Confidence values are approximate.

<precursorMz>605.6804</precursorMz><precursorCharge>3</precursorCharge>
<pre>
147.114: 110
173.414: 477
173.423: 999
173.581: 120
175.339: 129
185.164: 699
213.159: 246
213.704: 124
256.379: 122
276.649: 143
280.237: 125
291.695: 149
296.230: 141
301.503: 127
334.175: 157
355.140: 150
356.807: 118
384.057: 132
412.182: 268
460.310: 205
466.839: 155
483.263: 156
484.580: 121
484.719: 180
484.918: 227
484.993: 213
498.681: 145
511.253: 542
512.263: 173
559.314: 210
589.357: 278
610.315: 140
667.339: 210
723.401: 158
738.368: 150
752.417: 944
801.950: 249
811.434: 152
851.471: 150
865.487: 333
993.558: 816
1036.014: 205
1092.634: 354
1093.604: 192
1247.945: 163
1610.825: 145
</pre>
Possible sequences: {"LVPADQVVGALYELTVK": "99%"}
Chemical formula: C84H139N19O25; Monoisotopic mass: 1814.0190 Da; Matched intensity: 48%; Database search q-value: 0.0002; Protein's organism: Enterocloster hominis; Measured neutral mass: 1814.019 Da
Fragment annotation: y_1 at 147.114; a_2 at 185.164; b_2 at 213.159; internal PADQ at 412.182; y_4 at 460.310; internal PADQV at 511.253; y_5 at 589.357; internal PADQVV at 610.315; b_7 at 723.401; y_6 at 752.417; y_15^2 at 801.950; y_16^2 at 851.471; y_7 at 865.487; y_9 at 993.558; y_10 at 1092.634

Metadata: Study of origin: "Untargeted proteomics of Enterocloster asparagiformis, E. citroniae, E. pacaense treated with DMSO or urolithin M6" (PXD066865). Conditions of this sample: material: cell lysate; treatment: vehicle (DMSO); time: 4 h. Proteolysis: trypsin. Spectra were acquired on Orbitrap Fusion.